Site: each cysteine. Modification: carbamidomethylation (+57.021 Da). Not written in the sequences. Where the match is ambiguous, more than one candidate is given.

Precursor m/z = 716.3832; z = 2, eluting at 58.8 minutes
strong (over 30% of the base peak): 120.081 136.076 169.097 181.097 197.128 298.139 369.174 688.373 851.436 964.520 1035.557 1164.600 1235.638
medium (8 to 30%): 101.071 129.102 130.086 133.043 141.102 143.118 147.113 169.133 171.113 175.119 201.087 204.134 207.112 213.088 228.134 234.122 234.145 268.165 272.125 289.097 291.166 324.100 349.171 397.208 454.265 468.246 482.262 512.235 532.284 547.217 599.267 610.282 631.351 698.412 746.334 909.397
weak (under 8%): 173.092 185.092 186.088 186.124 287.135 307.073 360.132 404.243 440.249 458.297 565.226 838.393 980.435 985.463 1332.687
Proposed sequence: VPAEALYGVQTQR - high
Calculated mass: 1430.7518 Da; Mass error: +0.0 ppm; Share of listed intensity explained: 62%; Precursor neutral mass: 1430.752 Da; Residues the ladder does not order: Q10-Q12
Assigned peaks: [(175.119, "y1"), (532.284, "y4"), (631.351, "y5"), (688.373, "y6"), (851.436, "y7"), (964.520, "y8"), (1035.557, "y9"), (1164.600, "y10"), (1235.638, "y11"), (1332.687, "y12"), (197.128, "b2"), (268.165, "b3"), (397.208, "b4"), (468.246, "b5"), (169.133, "a2"), (440.249, "a5"), (141.102, "internal-PA-28"), (169.097, "internal-PA"), (173.092, "internal-AE-28"), (201.087, "internal-AE"), (228.134, "internal-VQ"), (272.125, "internal-AEA"), (298.139, "internal-PAE"), (369.174, "internal-PAEA"), (482.262, "internal-PAEAL"), (101.071, "Imm-Q"), (136.076, "Imm-Y")]
Probably mixed in: YCQAYFSYDSK (2+), giving y1 147.113, y2 234.145, b2 324.100, y3 349.171, y4 512.235, y5 599.267, y6 746.334, y7 909.397, y8 980.435

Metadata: Recorded for this sample: organism: human gut metagenome; material: feces. Proteolysis was carried out with trypsin. Data were collected on Q Exactive HF.